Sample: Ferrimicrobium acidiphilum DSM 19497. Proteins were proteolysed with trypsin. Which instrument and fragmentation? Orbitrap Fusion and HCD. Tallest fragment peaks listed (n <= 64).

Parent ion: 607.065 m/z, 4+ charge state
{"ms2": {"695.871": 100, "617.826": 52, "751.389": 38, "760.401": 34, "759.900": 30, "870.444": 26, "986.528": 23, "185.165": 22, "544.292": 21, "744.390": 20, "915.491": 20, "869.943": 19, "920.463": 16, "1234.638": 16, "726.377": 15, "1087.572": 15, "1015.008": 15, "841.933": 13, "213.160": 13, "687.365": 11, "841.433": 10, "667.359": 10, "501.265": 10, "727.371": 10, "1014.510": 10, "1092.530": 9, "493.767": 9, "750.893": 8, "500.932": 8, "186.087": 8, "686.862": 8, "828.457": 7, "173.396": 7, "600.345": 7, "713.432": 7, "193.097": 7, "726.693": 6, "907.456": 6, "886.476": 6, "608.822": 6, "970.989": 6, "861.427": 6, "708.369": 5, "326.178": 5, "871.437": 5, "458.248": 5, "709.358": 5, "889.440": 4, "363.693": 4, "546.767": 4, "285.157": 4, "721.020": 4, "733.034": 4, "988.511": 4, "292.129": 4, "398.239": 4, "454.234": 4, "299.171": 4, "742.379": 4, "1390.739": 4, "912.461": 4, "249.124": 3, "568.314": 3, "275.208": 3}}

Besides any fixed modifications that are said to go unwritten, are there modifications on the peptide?
No, nothing to report.

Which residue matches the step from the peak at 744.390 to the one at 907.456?
The two peaks differ by 163.066; this matches tyrosine (Y), residue mass 163.063.

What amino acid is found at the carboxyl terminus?
It is lysine (K).

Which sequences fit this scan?
- VLGQSTTGYQGVFTASDLSTHKK, confident

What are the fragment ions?
y2 at 275.208; y5 at 600.345; y6 at 713.432; y7 at 828.457; y8 at 915.491; y8^2+ at 458.248; y9 at 986.528; y9^2+ at 493.767; y10 at 1087.572; y10^2+ at 544.292; y11 at 1234.638; y11^2+ at 617.826; y12^2+ at 667.359; y13 at 1390.739; y13^2+ at 695.871; y14^2+ at 759.900; y15^2+ at 841.433; y16^2+ at 869.943; y17^2+ at 920.463; y18^2+ at 970.989; y19^2+ at 1014.510; b2 at 213.160; b4 at 398.239; b7 at 687.365; b8 at 744.390; b9 at 907.456; b11 at 1092.530; y11-18^2+ at 608.822; y13-18^2+ at 686.862; y14-18^2+ at 750.893; y14-17^2+ at 751.389; y16-17^2+ at 861.427; b6-18 at 568.314; b8-18 at 726.377; b9-18 at 889.440; a2 at 185.165; internal-GQ at 186.087; internal-FT at 249.124; internal-QGV at 285.157; internal-YQ at 292.129; internal-LGQ at 299.171; y14^2+ isotope at 760.401; y15^2+ isotope at 841.933; y16^2+ isotope at 870.444; y19^2+ isotope at 1015.008